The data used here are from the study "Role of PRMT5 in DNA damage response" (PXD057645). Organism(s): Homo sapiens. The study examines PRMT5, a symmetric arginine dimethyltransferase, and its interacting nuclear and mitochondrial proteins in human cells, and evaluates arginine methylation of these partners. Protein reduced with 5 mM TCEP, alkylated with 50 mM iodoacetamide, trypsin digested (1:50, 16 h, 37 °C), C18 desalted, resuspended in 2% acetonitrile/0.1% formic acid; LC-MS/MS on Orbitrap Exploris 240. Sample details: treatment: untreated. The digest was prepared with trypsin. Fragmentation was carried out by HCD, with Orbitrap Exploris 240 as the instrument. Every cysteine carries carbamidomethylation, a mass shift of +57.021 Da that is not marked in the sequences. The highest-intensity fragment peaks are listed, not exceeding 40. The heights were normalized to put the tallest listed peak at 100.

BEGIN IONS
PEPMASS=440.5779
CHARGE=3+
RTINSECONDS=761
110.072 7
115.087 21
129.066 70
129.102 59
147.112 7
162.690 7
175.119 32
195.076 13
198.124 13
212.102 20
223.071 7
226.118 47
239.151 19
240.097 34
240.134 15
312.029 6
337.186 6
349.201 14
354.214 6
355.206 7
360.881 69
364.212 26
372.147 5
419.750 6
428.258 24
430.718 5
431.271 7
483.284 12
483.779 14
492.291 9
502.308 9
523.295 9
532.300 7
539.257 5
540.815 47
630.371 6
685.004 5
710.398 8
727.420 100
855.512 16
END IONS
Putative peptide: [-17.0265]-QQPQKPQAQKR [99%]
Formula: C56H94N20O17
Bond coverage: 8 of 10
Protein: Protein RRP5 homolog (PDCD11, Q14690)
Taxon: Homo sapiens
Measured neutral mass: 1318.712 Da
Residues whose order the peaks leave open: Q1-Q2, Q9-K10
Fragment matches: 175.119 -> y1 | 431.271 -> y3 | 502.308 -> y4 | 630.371 -> y5 | 727.420 -> y6 | 364.212 -> y6^2 | 855.512 -> y7 | 428.258 -> y7^2 | 492.291 -> y8^2 | 540.815 -> y9^2 | 360.881 -> y9^3 | 240.097 -> b2 | 710.398 -> y6-17 | 419.750 -> y7-17^2 | 483.779 -> y8-17^2 | 532.300 -> y9-17^2 | 223.071 -> b2-17 | 212.102 -> a2 | 198.124 -> internal QP-28 | 226.118 -> internal QP | 354.214 -> internal PQK